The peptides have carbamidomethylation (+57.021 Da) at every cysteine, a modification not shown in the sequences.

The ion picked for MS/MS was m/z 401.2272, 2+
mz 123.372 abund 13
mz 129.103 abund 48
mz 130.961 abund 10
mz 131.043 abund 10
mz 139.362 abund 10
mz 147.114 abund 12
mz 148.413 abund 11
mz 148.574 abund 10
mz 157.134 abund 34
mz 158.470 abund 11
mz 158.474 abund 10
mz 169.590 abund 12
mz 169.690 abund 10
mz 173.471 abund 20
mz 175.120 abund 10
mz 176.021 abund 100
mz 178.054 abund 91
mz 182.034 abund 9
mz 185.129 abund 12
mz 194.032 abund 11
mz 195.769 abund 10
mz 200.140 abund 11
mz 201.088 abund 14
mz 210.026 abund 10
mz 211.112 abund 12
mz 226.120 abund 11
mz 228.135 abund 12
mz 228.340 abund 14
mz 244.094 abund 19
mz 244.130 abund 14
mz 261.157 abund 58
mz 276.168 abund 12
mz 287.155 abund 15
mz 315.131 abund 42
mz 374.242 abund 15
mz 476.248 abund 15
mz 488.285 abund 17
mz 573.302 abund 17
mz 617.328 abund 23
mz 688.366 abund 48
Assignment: IAENINK, firm, 99%
Mods: none | Mass error: +0.8 ppm | Intensity explained: 38% | Bonds covered: 6 of 6 | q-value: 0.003 | Termini: one end was not made by the enzyme | Stretches of unproven order: none
Fragment assignments:
| m/z | ion |
|---|---|
| 261.16 | y(2) |
| 129.10 | y(1)-H2O |
| 688.37 | y(6) |
| 315.13 | AEN internal |
| 157.13 | a(2) |
| 617.33 | y(5) |
| 488.29 | y(4) |
| 374.24 | y(3) |
| 244.13 | y(2)-NH3 |
| 185.13 | b(2) |
| 147.11 | y(1) |

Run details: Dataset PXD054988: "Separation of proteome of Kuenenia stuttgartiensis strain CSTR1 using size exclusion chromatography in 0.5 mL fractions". The biological source of the sample is Candidatus Kuenenia stuttgartensis. Conditions of this sample: run type: fraction series; strain: CSTR1; material: cell extract; extract: size exclusion fraction F17 (0.5 mL); fraction: F17. The digestion used trypsin. Tandem mass spectra were obtained on Orbitrap Fusion by means of HCD fragmentation.